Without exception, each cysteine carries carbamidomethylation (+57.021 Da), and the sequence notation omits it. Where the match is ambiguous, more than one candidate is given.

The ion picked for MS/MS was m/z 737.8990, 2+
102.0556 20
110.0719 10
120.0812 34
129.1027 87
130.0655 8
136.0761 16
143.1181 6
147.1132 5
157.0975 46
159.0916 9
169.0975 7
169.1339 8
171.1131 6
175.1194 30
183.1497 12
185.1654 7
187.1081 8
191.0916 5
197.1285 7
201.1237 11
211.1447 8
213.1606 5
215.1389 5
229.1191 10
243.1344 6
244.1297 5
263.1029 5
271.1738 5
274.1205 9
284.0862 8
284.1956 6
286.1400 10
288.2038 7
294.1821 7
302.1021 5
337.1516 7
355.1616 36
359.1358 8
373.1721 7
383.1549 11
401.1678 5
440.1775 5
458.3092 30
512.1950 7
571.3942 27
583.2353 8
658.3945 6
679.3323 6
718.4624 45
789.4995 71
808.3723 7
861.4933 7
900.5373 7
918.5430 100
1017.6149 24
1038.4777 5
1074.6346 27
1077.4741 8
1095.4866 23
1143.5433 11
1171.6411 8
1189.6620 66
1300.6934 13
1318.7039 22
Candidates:
1. GVEDVLPFATSAIR (prob. 90%)
PTMs: none | Chemical formula: C66H107N17O21 | Theoretical neutral mass: 1473.7827 Da | Share of listed intensity explained: 38% | Cleavages seen: 5 of 13 | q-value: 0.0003 | Protein: Exopolyphosphatase (ppx, A0ABY3Z0M4) | Residues: 71-84 | Taxon: Streptomyces rimosus | Precursor neutral mass: 1473.783 Da | Order taken from the database: G1-V2, V5-A12
Interpreted peaks: y_1 (175.12), y_2 (288.20), y_10 (1074.63), y_11 (1189.66), y_12 (1318.70), b_2 (157.10), b_3 (286.14), b_4 (401.17), b_13 (1300.69), y_2-17 (271.17), y_11-18 (1171.64), b_4-18 (383.15), a_2 (129.10), a_4 (373.17), imm(E) (102.06), imm(F) (120.08)

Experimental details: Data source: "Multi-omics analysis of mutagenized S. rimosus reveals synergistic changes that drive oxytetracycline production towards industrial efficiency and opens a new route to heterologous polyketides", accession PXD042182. The sample was sourced from Streptomyces rimosus subsp. rimosus. Experimental condition: material: cells. Protein digestion was performed with trypsin. The measurements were made on Q Exactive HF. Note that fragments of known charge are reported as if singly charged.